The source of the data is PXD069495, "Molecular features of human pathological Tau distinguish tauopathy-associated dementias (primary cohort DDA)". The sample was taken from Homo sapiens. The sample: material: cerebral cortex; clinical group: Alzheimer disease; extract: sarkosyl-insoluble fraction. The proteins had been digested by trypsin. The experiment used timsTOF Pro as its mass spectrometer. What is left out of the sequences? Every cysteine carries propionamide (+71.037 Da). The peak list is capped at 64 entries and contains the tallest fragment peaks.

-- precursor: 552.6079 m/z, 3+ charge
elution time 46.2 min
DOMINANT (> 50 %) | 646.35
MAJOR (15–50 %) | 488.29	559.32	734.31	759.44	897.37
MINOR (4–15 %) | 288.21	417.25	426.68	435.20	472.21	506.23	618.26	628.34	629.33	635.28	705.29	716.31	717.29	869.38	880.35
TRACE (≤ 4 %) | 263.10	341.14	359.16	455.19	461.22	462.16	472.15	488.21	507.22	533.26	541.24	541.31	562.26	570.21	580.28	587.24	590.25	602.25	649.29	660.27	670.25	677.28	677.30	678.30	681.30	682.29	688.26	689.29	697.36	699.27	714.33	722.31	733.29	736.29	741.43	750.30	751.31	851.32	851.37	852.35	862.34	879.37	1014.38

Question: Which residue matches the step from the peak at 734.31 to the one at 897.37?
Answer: The spacing of 163.06 matches tyrosine (Y), whose residue mass is 163.06.

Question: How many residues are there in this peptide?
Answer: The peptide has 15 residues.

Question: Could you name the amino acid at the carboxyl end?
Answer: Arginine [R].

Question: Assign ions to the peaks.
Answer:
| m/z | ion |
|---|---|
| 288.21 | y2+ |
| 417.25 | y3+ |
| 488.29 | y4+ |
| 559.32 | y5+ |
| 646.35 | y6+ |
| 759.44 | y7+ |
| 697.36 | y13++ |
| 263.10 | b2+ |
| 506.23 | b4+ |
| 677.28 | b6+ |
| 734.31 | b7+ |
| 897.37 | b8+ |
| 541.31 | y5-H2O+ |
| 628.34 | y6-H2O+ |
| 741.43 | y7-H2O+ |
| 488.21 | b4-H2O+ |
| 716.31 | b7-H2O+ |
| 717.29 | b7-NH3+ |
| 879.37 | b8-H2O+ |
| 880.35 | b8-NH3+ |
| 869.38 | a8+ |
| 359.16 | internal DKD |

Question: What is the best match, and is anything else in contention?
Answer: FDKDGNGYISAAELR [0.99]

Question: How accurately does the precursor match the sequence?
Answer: The theoretical value, m/z 552.6056, yields a relative error of +4.1 ppm.

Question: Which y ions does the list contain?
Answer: y2, y3, y4, y5, y6, y7 and y13.

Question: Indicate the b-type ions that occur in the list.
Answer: b2, b4, b6, b7 and b8.

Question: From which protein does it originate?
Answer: Calmodulin-1 (CALM1, P0DP23), residues 93 to 107.